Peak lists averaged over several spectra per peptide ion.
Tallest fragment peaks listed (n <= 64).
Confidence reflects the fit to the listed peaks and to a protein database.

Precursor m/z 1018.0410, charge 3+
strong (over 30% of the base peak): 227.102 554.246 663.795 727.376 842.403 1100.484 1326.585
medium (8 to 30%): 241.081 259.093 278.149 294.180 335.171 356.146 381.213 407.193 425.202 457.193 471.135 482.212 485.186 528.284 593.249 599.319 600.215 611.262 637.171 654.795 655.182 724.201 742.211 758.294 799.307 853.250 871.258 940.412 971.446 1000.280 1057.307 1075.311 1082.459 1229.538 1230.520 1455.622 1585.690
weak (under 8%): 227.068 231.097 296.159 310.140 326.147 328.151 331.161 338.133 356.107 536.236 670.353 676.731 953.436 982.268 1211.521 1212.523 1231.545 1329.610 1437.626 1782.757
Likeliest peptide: Q(pyro)DEDS(ph)DSEM(ox)GPPTEEPEEEDGAAFSFK, probability 75% / Q(pyro)DEDSDS(ph)EM(ox)GPPTEEPEEEDGAAFSFK, probability 25%
From protein: Matrix-remodeling-associated protein 7 (Mxra7, Q9CZH7)
Residues: 90-116
Organism: Mus musculus
Fragment ions for the leading candidate: b2 227.068, internal EP 227.102, internal TE 231.097, internal EE-H2O 241.081, internal EE 259.093, internal PPT-H2O 278.149, y2 294.180, internal PPT 296.159, internal PTE-H2O 310.140, internal PTE 328.151, internal EEP-H2O 338.133, b3 356.107, internal EEP 356.146, y3 381.213, internal PPTE 425.202, internal PTEE 457.193, b4 471.135, internal EEPE 485.186, y4 528.284, internal PPTEE 554.246, y5 599.319, internal PEEED 600.215, y12-H2O(2+) 654.795, b6-H3PO4 655.182, y12(2+) 663.795, y6 670.353, y7 727.376, b7-H3PO4 742.211, y8 842.403, b8-H3PO4 871.258, y17(2+) 940.412, y9-H2O 953.436, y9 971.446, b10-H3PO4 1075.311, y10 1100.484, y11-H2O 1211.521, y11 1229.538, y12 1326.585, y13-H2O 1437.626, y13 1455.622, y16 1782.757

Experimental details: The sample was obtained from Mus musculus. Tandem mass spectra were obtained by HCD.